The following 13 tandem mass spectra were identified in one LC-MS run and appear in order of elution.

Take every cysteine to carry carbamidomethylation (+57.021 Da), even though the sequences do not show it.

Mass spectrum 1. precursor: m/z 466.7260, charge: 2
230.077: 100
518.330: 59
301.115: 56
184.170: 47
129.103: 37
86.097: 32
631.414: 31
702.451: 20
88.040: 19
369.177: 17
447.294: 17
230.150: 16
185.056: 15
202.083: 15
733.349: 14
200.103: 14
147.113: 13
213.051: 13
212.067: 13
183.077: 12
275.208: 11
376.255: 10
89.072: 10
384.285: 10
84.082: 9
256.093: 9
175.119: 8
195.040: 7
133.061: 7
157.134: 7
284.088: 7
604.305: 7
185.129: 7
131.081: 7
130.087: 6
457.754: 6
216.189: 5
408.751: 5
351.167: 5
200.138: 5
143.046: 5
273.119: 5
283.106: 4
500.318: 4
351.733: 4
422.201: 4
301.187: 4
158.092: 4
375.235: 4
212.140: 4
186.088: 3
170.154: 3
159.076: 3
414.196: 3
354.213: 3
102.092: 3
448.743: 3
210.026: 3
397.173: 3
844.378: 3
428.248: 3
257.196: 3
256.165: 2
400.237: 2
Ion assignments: 86.097 is immonium L/I | 88.040 is immonium D | 158.092 is y_1-NH3 | 175.119 is y_1 | 183.077 is b_2-NH3 | 200.103 is b_2 | 375.235 is y_3 | 422.201 is y_7-H2O^2 | 604.305 is y_5 | 733.349 is y_6 | 844.378 is y_7-NH3
First choice: AQENDSIR
Match confidence: good, 90%
Modifications: none | Error: +1.6 ppm | Cleavages seen: 4 of 7 | Protein match: 60S ribosomal protein L7 (Esi_0103_0025, D8LCF0) | Organism: Ectocarpus siliculosus

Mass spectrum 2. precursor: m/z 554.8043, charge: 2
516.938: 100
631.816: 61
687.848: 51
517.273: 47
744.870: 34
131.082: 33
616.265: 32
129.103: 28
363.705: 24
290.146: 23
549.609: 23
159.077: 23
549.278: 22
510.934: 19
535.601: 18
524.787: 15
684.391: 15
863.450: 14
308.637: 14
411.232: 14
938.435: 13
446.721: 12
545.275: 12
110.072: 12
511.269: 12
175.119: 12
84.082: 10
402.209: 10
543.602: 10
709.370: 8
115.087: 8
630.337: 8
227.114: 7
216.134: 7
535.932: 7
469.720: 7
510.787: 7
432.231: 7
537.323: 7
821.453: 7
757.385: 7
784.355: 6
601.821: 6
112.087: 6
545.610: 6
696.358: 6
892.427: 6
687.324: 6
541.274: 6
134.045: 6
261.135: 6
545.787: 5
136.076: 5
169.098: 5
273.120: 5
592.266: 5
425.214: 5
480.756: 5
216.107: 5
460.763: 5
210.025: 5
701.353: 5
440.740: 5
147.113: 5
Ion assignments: 84.082 is immonium K-NH3 | 110.072 is immonium H | 112.087 is immonium R-NH3 | 129.103 is y_1-H2O | 147.113 is y_1 | 411.232 is y_6^2 | 425.214 is b_4 | 460.763 is y_7^2 | 537.323 is y_4 | 684.391 is y_5 | 821.453 is y_6
First choice: TSVHFHRPK
Match confidence: good, 90%
Modifications: none | Error: +0.3 ppm | Cleavages seen: 5 of 8 | Protein match: Large ribosomal subunit protein uL23 N-terminal domain-containing protein (Esi_0184_0026, D7FP15) | Organism: Ectocarpus siliculosus

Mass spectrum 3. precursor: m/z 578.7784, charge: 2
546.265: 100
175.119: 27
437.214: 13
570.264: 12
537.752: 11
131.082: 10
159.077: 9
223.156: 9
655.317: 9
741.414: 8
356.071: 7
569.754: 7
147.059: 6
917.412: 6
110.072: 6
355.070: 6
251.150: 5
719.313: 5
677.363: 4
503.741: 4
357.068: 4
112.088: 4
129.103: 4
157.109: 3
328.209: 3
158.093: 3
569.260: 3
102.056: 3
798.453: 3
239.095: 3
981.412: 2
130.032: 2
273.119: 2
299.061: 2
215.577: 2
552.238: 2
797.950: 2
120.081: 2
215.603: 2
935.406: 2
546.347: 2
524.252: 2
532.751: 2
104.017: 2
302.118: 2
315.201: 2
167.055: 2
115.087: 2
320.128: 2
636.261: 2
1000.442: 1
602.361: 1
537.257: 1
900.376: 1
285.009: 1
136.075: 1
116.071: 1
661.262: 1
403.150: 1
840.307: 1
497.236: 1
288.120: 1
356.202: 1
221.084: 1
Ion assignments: 102.056 is immonium E | 112.088 is immonium R-NH3 | 136.075 is immonium Y | 157.109 is y_1-H2O | 158.093 is y_1-NH3 | 175.119 is y_1 | 570.264 is precursor-NH3^2 | 1000.442 is y_7
First choice: RQQYENYR
Match confidence: good, 85%
Modifications: none | Error: +0.1 ppm | Cleavages seen: 2 of 7 | Protein match: ADP ribosyltransferase domain-containing protein (Esi_0125_0013, D7FIZ4) | Organism: Ectocarpus siliculosus
Probable second peptide in the scan: RAQM[Oxidation]TDFDR (2+, m/z 578.26): 356.202 is b_3 | 437.214 is y_3 | 552.238 is y_4 | 719.313 is b_6 | 981.412 is b_8

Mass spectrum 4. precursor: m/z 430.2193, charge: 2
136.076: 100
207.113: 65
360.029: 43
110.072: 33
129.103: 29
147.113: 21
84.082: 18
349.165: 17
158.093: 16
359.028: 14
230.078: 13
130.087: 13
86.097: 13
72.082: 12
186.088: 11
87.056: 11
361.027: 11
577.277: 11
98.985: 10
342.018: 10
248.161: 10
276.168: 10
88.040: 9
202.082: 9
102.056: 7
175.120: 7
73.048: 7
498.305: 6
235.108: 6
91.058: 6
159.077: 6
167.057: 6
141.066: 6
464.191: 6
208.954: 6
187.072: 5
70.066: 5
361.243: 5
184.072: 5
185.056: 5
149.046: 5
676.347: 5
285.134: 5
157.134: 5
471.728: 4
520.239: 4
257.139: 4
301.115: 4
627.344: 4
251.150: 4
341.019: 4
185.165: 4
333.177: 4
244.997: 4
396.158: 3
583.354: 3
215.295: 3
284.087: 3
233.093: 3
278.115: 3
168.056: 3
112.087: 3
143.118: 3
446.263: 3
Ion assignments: 84.082 is immonium K-NH3 | 86.097 is immonium L/I | 102.056 is immonium E | 110.072 is immonium H | 129.103 is y_1-H2O | 130.087 is y_1-NH3 | 147.113 is y_1 | 257.139 is a_2 | 285.134 is b_2 | 333.177 is y_3 | 446.263 is y_4
First choice: HFELGEK
Match confidence: good, 90%
Modifications: none | Error: +0.6 ppm | Cleavages seen: 4 of 6 | Protein match: 60S ribosomal protein L44 (Esi_0309_0038, D7FWP4) | Organism: Ectocarpus siliculosus

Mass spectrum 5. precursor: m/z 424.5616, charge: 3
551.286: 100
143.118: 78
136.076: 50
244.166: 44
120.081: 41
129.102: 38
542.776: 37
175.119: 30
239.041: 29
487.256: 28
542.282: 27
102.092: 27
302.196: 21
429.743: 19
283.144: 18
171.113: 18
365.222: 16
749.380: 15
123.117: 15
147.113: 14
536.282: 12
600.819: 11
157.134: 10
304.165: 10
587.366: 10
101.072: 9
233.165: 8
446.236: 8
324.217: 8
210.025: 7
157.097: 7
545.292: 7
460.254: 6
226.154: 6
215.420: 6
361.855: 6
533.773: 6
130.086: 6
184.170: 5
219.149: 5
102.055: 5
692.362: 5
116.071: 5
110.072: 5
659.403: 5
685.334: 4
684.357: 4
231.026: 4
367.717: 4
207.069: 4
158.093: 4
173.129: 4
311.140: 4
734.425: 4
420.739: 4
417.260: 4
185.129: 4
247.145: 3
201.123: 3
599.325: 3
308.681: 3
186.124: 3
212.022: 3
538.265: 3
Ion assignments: 101.072 is immonium Q | 102.055 is immonium E | 129.102 is GV-CO internal | 143.118 is a_2 | 157.097 is GV internal | 158.093 is y_1-NH3 | 171.113 is b_2 | 175.119 is y_1 | 304.165 is y_2 | 308.681 is y_5^2 | 365.222 is y_6^2 | 420.739 is y_7-H2O^2 | 429.743 is y_7^2 | 460.254 is y_4 | 487.256 is y_8^2 | 542.282 is y_9-H2O^2 | 542.776 is y_9-NH3^2 | 551.286 is y_9^2 | 599.325 is y_5-NH3 | 600.819 is y_10^2
First choice: AVQDEIRGVER
Match confidence: firm, 99%
Modifications: none | Error: +0.0 ppm | Cleavages seen: 9 of 10

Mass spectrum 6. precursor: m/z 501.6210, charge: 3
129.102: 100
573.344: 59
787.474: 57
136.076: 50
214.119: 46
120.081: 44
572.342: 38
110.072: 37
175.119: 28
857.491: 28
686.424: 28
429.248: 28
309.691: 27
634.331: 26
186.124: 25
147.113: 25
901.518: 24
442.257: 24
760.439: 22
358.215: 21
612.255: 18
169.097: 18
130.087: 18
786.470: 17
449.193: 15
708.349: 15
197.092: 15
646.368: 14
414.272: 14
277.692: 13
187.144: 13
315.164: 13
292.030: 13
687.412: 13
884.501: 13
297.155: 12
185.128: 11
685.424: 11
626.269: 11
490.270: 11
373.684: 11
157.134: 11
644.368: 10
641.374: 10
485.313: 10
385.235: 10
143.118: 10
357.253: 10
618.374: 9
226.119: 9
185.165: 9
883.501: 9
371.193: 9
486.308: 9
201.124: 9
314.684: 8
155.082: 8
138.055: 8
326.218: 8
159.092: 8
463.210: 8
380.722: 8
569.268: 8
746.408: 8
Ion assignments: 120.081 is immonium F | 129.102 is y_1-H2O | 130.087 is y_1-NH3 | 147.113 is y_1 | 186.124 is y_2-H2O | 314.684 is b_5-H2O^2 | 380.722 is y_7^2 | 429.248 is y_8^2 | 618.374 is a_5 | 646.368 is b_5 | 760.439 is y_7 | 857.491 is y_8
First choice: RKM[Oxidation]TLPPQLAFGK
Match confidence: good, 90%
Modifications: oxidation on M3 | Error: -1.8 ppm | Cleavages seen: 3 of 12 | Protein match: peptidylprolyl isomerase (FKB9, D8LJL8) | Organism: Ectocarpus siliculosus
Probable second peptide in the scan: VNTISAGPLK (2+, m/z 500.30): 214.119 is b_2 | 315.164 is b_3 | 357.253 is y_3 | 414.272 is y_4 | 572.342 is y_6 | 685.424 is y_7 | 786.470 is y_8

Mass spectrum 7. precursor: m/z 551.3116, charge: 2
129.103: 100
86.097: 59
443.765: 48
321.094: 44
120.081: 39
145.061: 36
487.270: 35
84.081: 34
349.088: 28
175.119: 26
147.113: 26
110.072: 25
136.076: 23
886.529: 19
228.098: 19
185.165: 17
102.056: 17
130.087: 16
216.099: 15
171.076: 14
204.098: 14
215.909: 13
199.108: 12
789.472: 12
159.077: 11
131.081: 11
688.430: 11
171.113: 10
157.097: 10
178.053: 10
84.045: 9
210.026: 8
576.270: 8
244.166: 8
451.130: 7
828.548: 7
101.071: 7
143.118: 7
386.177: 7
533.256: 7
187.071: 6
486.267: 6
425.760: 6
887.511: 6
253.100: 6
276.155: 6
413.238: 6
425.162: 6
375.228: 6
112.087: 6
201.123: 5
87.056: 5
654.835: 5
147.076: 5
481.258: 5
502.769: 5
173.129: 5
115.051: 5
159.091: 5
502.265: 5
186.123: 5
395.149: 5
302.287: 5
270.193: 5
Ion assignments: 84.045 is immonium E-H2O | 84.081 is immonium K-NH3 | 86.097 is immonium L/I | 102.056 is immonium E | 129.103 is y_1-H2O | 130.087 is y_1-NH3 | 145.061 is b_2 | 147.113 is y_1 | 216.099 is b_3 | 276.155 is y_2 | 375.228 is y_3 | 413.238 is PTTL internal | 443.765 is y_8^2 | 688.430 is y_6 | 789.472 is y_7 | 886.529 is y_8
First choice: SGAPTTLVVEK
Match confidence: firm, 99%
Modifications: none | Error: +0.8 ppm | Cleavages seen: 7 of 10 | Protein match: Dipeptidyl peptidase IV (Esi_0282_0006, D7FUX6) | Organism: Ectocarpus siliculosus

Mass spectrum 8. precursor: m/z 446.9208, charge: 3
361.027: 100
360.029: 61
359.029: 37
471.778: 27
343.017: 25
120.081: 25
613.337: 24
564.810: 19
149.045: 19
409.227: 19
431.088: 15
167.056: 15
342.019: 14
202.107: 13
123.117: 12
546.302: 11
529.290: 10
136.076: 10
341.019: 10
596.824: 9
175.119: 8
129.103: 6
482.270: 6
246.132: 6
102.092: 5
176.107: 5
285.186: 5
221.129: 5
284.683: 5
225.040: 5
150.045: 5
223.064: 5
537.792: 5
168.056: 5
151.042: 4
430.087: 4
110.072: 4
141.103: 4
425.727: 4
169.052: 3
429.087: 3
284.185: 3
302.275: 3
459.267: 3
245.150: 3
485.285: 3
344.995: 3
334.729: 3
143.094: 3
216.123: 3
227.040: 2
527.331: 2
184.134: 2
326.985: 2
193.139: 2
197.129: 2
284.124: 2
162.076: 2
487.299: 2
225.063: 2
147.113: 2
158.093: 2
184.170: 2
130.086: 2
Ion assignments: 158.093 is y_1-NH3 | 175.119 is y_1 | 409.227 is y_12^3 | 459.267 is y_5 | 471.778 is y_9^2 | 529.290 is y_10^2 | 564.810 is y_11^2 | 613.337 is y_12^2
First choice: IPADIRVDGGVAR
Match confidence: good, 90%
Modifications: none | Error: -0.7 ppm | Cleavages seen: 6 of 12 | Protein match: pyridoxal 5'-phosphate synthase (glutamine hydrolyzing) (Esi_0185_0038, D7FP46) | Organism: Ectocarpus siliculosus

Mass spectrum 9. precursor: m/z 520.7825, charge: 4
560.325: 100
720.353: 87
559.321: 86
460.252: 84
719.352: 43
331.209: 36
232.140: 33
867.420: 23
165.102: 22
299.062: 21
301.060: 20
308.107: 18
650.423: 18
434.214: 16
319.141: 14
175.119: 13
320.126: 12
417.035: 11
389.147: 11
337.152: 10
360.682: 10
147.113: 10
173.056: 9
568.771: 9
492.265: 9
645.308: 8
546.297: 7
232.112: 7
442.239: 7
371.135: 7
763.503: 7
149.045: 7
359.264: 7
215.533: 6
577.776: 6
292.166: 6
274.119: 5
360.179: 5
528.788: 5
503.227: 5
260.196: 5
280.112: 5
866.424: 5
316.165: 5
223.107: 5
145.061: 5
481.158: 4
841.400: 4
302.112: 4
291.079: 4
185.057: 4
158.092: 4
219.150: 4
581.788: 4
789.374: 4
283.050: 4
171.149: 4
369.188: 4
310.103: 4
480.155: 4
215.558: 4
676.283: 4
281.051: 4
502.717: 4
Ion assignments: 147.113 is y_1 | 260.196 is y_2 | 292.166 is b_5-H2O^2 | 359.264 is y_3 | 568.771 is b_10-H2O^2 | 577.776 is b_10^2 | 650.423 is y_5 | 763.503 is y_6
First choice: TNKRTESYSSYIYKVLK
Match confidence: good, 90%
Modifications: none | Error: +0.4 ppm | Cleavages seen: 6 of 16 | Protein match: Histone H2B (Esi_0037_0094, D7FWI8) | Organism: Ectocarpus siliculosus
Probable second peptide in the scan: GDFCVEVGR (2+, m/z 519.74): 173.056 is b_2 | 175.119 is y_1 | 232.140 is y_2 | 320.126 is b_3 | 331.209 is y_3 | 460.252 is y_4 | 480.155 is b_4 | 559.321 is y_5 | 719.352 is y_6

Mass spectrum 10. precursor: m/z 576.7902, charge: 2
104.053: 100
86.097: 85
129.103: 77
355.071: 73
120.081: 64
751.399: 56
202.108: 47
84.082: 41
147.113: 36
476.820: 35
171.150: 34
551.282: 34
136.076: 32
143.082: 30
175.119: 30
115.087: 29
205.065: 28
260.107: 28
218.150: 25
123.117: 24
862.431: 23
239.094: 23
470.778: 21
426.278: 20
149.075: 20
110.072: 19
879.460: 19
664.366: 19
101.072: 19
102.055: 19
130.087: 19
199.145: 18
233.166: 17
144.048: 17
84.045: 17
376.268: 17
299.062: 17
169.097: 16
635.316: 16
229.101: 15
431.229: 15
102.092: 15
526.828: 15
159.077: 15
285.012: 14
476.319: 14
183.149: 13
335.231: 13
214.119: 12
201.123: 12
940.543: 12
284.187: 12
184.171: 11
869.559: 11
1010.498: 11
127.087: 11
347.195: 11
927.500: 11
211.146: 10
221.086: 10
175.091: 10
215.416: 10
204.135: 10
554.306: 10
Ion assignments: 84.045 is immonium E-H2O | 84.082 is immonium K-NH3 | 86.097 is immonium L/I | 101.072 is immonium Q | 102.055 is immonium E | 104.053 is immonium M | 115.087 is a_2 | 120.081 is immonium F | 129.103 is y_1-H2O | 130.087 is y_1-NH3 | 143.082 is b_2 | 147.113 is y_1 | 201.123 is y_2-NH3 | 218.150 is y_2 | 347.195 is y_3 | 431.229 is y_8-H2O^2 | 551.282 is y_5 | 664.366 is y_6 | 751.399 is y_7 | 862.431 is y_8-NH3 | 879.460 is y_8 | 1010.498 is y_9
First choice: AAMQSLGFEAK
Match confidence: firm, 99%
Modifications: none | Error: +1.2 ppm | Cleavages seen: 8 of 10 | Protein match: N/a (Centrin, D8LNH1) | Organism: Ectocarpus siliculosus

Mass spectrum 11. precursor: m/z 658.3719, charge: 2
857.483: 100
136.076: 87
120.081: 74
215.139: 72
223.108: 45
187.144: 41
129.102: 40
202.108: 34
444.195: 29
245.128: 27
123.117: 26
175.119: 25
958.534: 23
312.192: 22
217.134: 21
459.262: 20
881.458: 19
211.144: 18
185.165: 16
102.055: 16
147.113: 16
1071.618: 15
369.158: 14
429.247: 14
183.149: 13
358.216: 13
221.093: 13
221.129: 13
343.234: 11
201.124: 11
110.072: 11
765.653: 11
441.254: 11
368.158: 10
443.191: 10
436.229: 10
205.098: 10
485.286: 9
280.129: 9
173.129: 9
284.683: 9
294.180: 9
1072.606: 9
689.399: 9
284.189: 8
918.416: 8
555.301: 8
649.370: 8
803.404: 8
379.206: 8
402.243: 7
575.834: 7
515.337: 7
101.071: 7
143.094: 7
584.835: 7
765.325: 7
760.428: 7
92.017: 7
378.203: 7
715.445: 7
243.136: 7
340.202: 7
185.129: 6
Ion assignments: 120.081 is immonium F | 175.119 is y_1 | 217.134 is a_2 | 245.128 is b_2 | 294.180 is PLT-H2O internal | 312.192 is PLT internal | 340.202 is b_3-H2O | 358.216 is b_3 | 429.247 is y_9^2 | 441.254 is b_4-H2O | 459.262 is b_4 | 575.834 is y_12-H2O^2 | 584.835 is y_12^2 | 649.370 is precursor-H2O^2 | 689.399 is y_7 | 760.428 is y_8 | 857.483 is y_9 | 958.534 is y_10 | 1071.618 is y_11
First choice: FPLTPAGSGSLIR
Match confidence: firm, 99%
Modifications: none | Error: -0.3 ppm | Cleavages seen: 7 of 12 | Protein match: Insulysin (Esi_0007_0230, D8LRX2) | Organism: Ectocarpus siliculosus

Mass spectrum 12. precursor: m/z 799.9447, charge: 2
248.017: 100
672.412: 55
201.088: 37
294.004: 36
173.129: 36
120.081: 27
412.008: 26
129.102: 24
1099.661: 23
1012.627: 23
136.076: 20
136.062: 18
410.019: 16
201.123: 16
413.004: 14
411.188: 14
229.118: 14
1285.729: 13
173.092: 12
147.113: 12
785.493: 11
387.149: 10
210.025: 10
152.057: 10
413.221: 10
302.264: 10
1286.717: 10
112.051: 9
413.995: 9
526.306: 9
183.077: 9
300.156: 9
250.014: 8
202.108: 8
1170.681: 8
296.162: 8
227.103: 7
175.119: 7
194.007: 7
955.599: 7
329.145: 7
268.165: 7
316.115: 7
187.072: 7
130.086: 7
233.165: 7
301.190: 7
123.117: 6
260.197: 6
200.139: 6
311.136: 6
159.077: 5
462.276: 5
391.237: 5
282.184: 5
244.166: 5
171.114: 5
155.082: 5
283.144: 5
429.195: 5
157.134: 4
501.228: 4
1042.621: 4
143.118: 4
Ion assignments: 129.102 is y_1-H2O | 130.086 is y_1-NH3 | 147.113 is y_1 | 173.092 is a_2 | 183.077 is b_2-H2O | 201.088 is b_2 | 260.197 is y_2 | 282.184 is PLA internal | 296.162 is b_3-H2O | 300.156 is AID internal | 391.237 is y_3 | 411.188 is b_4-H2O | 413.221 is PLAM internal | 429.195 is b_4 | 462.276 is y_4 | 526.306 is PLAMI internal | 672.412 is y_6 | 785.493 is y_7 | 955.599 is y_9 | 1012.627 is y_10 | 1099.661 is y_11 | 1170.681 is y_12 | 1285.729 is y_13
First choice: EAIDASGGLIPLAMIK
Match confidence: firm, 99%
Modifications: none | Error: -0.1 ppm | Cleavages seen: 12 of 15 | Protein match: Uncharacterized protein (Esi_0430_0005, D8LN90) | Organism: Ectocarpus siliculosus

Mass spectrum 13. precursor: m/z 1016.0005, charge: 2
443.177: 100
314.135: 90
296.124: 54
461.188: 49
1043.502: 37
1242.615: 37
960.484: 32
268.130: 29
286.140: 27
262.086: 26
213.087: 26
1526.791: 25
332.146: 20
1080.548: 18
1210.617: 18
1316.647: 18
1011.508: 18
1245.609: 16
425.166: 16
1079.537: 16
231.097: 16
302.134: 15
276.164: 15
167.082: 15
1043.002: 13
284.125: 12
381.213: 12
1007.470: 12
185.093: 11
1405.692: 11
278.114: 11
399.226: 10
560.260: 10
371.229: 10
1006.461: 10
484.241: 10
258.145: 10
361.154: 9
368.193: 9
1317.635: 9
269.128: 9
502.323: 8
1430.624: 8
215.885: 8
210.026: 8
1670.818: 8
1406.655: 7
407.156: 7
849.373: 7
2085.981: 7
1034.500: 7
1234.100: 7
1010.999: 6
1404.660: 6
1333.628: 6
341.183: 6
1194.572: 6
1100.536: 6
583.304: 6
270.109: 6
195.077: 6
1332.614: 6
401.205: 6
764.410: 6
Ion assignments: 262.086 is b_2 | 276.164 is y_2 | 361.154 is b_3 | 960.484 is y_8 | 1007.470 is precursor-NH3^2 | 1245.609 is y_11 | 1316.647 is y_12 | 1526.791 is y_14 | 1670.818 is y_16
First choice: NM[Oxidation]VGSPIAGLDPLEMVDTR
Match confidence: good, 90%
Modifications: oxidation on M2 | Error: +2.6 ppm | Cleavages seen: 7 of 18 | Protein match: Ferredoxin--nitrite reductase, chloroplastic (Esi_0003_0129, D7FVZ4) | Organism: Ectocarpus siliculosus

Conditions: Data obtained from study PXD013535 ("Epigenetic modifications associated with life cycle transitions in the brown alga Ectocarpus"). Species sampled: Ectocarpus siliculosus. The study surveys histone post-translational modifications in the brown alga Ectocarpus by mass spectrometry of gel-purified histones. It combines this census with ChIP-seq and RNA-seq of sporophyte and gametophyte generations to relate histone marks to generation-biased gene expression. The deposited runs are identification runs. Recorded for this sample: strain: Ec32; material: histones from isolated nuclei; extract: acid-extracted histones, SDS-PAGE gel band, protease digest. The digest was prepared with trypsin. The peptide ions were fragmented by HCD; the mass spectrometer was Q Exactive HF-X.